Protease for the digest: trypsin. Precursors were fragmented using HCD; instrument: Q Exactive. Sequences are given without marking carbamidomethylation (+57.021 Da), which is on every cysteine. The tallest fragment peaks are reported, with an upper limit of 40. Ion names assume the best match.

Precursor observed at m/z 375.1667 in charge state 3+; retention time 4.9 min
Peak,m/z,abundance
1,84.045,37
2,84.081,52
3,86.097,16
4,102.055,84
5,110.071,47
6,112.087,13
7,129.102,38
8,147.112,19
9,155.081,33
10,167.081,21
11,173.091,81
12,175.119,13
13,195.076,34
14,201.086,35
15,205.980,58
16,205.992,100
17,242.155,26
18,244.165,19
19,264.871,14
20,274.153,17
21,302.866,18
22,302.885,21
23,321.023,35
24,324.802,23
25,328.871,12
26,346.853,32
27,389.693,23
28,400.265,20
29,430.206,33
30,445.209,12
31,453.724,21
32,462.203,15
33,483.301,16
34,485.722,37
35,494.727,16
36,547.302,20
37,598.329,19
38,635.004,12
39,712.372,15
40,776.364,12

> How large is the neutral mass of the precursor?
Computed: 1122.478 Da. Method: (m/z − 1.00728) × 3.

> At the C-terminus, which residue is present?
That is lysine (K).

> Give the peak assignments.
m/z 147.112: y1
m/z 244.165: y2
m/z 400.265: y3
m/z 547.302: y4
m/z 274.153: y4²⁺
m/z 776.364: y6
m/z 462.203: y7²⁺
m/z 201.086: b2
m/z 129.102: y1-H2O
m/z 483.301: y4-CH4SO
m/z 242.155: y4-CH4SO²⁺
m/z 598.329: y5-CH4SO
m/z 712.372: y6-CH4SO
m/z 430.206: y7-CH4SO²⁺
m/z 173.091: a2
m/z 84.045: imm E-H2O
m/z 84.081: imm K-NH3
m/z 102.055: imm E
m/z 112.087: imm R-NH3

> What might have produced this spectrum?
AEM[+15.9949]NDM[+15.9949]RPK - very strong

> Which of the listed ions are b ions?
b2.

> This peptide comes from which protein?
Dystrophin (Dmd, P11531), residues 1724 to 1732.